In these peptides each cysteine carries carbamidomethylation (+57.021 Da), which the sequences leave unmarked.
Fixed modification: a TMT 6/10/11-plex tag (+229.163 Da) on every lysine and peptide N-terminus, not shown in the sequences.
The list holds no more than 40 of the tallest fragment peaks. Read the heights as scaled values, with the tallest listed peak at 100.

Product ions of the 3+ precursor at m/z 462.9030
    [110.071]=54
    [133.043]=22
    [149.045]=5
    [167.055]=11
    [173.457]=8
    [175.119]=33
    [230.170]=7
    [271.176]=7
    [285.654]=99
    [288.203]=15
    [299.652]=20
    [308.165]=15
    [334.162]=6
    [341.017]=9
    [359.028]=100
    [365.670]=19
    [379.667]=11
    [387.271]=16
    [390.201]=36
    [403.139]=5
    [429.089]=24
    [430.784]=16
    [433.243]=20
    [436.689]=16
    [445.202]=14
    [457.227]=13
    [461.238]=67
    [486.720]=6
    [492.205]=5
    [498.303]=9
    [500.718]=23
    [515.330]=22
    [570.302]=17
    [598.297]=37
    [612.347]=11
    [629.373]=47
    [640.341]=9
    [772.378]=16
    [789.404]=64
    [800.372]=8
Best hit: CAHCNQVIR (very strong)
Modified residues: only the fixed ones
Formula: C53[13C]4H96N19[15N]O16S2
Precursor mass error: +0.9 ppm
Bond coverage: 8 of 8
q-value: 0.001
From protein: PDZ and LIM domain protein 5 (PDLIM5, Q96HC4)
Location: 420-428
Organism: Homo sapiens
Neutral mass: 1385.687 Da
Termini: one end was not made by the enzyme
Residues the ladder does not order: none
Matched peaks:
    [110.071]=54 imm(H)
    [133.043]=22 imm(C(cam))
    [149.045]=5 unknown
    [167.055]=11 unknown
    [173.457]=8 unknown
    [175.119]=33 y1
    [230.170]=7 intact tag
    [271.176]=7 y2-17
    [285.654]=99 unknown
    [288.203]=15 y2
    [299.652]=20 b3(2+)
    [308.165]=15 unknown
    [334.162]=6 unknown
    [341.017]=9 unknown
    [359.028]=100 unknown
    [365.670]=19 unknown
    [379.667]=11 b4(2+)
    [387.271]=16 y3
    [390.201]=36 b1
    [403.139]=5 internal CNQ
    [429.089]=24 unknown
    [430.784]=16 unknown
    [433.243]=20 a2
    [436.689]=16 b5(2+)
    [445.202]=14 unknown
    [457.227]=13 p-17(3+)
    [461.238]=67 b2
    [486.720]=6 unknown
    [492.205]=5 b6-17(2+)
    [498.303]=9 y4-17
    [500.718]=23 b6(2+)
    [515.330]=22 y4
    [570.302]=17 a3
    [598.297]=37 b3
    [612.347]=11 y5-17
    [629.373]=47 y5
    [640.341]=9 unknown
    [772.378]=16 y6-17
    [789.404]=64 y6
    [800.372]=8 unknown

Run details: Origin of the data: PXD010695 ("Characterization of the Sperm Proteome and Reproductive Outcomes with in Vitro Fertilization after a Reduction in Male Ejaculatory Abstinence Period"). This sample is of Homo sapiens origin. Experimental condition: material: sperm from semen; clinical group: normal. Enzyme used for proteolysis: trypsin. Fragment spectra were generated by HCD and measured on Orbitrap Fusion.